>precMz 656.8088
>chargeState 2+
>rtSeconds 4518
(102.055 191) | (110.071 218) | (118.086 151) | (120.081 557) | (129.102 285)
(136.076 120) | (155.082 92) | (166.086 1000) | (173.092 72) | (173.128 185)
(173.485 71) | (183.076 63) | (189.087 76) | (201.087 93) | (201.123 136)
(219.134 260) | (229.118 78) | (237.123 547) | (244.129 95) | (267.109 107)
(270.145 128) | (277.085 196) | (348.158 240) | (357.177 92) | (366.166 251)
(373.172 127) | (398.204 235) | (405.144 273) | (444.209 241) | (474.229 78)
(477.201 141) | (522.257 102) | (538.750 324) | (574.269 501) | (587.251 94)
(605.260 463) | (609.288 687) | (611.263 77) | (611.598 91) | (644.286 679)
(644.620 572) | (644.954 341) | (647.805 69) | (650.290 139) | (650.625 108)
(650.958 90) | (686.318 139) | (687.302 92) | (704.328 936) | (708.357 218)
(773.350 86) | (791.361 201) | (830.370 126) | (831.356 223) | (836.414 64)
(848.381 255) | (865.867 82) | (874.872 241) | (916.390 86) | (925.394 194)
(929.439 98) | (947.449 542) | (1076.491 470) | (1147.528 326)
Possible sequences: {"SLM[Oxidation]EQVSGVEAF": 0.99}
Mods: oxidation on M3
Precursor error: +1.0 ppm
Protein match: Insulin receptor substrate 2 (IRS2, Q9Y4H2)
Observed mass: 1311.603 Da
Order not fixed by the main ion series: S1-L2
Interpreted peaks:
- 102.06: immonium E
- 120.08: immonium F
- 166.09: y1
- 173.09: internal EA-CO
- 173.13: a2
- 183.08: internal EA-H2O
- 201.09: internal EA
- 201.12: b2
- 229.12: internal VE
- 237.12: y2
- 244.13: internal VSG
- 277.09: internal M[Oxidation]E
- 348.16: b3
- 357.18: internal EQV
- 366.17: y3
- 373.17: internal SGVE
- 405.14: internal M[Oxidation]EQ
- 444.21: internal EQVS
- 477.20: b4
- 522.26: y5
- 587.25: b5-H2O
- 605.26: b5
- 609.29: y6
- 647.81: precursor-H2O^2
- 686.32: b6-H2O
- 687.30: b6-NH3
- 704.33: b6
- 708.36: y7
- 773.35: b7-H2O
- 791.36: b7
- 830.37: b8-H2O
- 831.36: b8-NH3
- 836.41: y8
- 848.38: b8
- 929.44: b9-H2O
- 947.45: b9
- 1076.49: b10
- 1147.53: b11

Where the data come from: The sample under study is from Homo sapiens. Sample details: run type: fraction series; strain: SK-N-MC expressing HLA-A*02:01; material: cells; health: Ewing sarcoma; treatment: interferon gamma; dose: 100 IU/mL; time: 24 h; extract: HLA class I peptides (bb7.2 immunoprecipitation); fraction: 6. The peptides under study were measured in the absence of a protease digestion step. Precursors were fragmented using HCD; instrument: Orbitrap Fusion.